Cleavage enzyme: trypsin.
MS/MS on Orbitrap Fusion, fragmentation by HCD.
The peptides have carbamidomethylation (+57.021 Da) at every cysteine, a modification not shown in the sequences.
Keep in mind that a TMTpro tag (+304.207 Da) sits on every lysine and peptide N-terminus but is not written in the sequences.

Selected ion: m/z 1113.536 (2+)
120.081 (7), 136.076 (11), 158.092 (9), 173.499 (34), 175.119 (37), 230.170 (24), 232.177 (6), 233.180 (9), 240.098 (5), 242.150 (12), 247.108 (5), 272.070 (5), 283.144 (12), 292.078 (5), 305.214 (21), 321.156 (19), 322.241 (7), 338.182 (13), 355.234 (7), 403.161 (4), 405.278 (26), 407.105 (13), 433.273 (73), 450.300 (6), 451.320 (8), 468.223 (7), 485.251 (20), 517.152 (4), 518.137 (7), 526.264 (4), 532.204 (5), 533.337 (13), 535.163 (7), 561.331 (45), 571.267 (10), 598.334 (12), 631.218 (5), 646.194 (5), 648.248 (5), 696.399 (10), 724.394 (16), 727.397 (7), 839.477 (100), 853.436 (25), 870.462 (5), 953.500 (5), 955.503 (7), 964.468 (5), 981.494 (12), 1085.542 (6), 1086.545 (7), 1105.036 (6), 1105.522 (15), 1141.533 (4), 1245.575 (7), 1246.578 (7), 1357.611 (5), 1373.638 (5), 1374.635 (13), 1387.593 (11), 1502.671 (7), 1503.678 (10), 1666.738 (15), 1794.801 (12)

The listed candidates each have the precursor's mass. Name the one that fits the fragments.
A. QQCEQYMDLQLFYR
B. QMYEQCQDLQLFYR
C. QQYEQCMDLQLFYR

Option C, QQYEQCMDLQLFYR.

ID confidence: 99%
Identified fragments: 120.081 = Imm-F; 136.076 = Imm-Y; 158.092 = y(1)-17; 175.119 = y(1); 242.150 = internal LQ; 292.078 = internal CM; 305.214 = tag ion; 321.156 = y(2)-17; 338.182 = y(2); 355.234 = internal LQL; 405.278 = a(1); 407.105 = internal CMD; 433.273 = b(1); 468.223 = y(3)-17; 485.251 = y(3); 533.337 = a(2); 535.163 = internal QCMD; 561.331 = b(2); 598.334 = y(4); 696.399 = a(3); 724.394 = b(3); 839.477 = y(6); 853.436 = b(4); 953.500 = a(5); 964.468 = b(5)-17; 981.494 = b(5); 1085.542 = y(8); 1086.545 = y(8) 13C; 1141.533 = b(6); 1245.575 = y(9); 1246.578 = y(9) 13C; 1373.638 = y(10); 1387.593 = b(8); 1502.671 = y(11); 1503.678 = y(11) 13C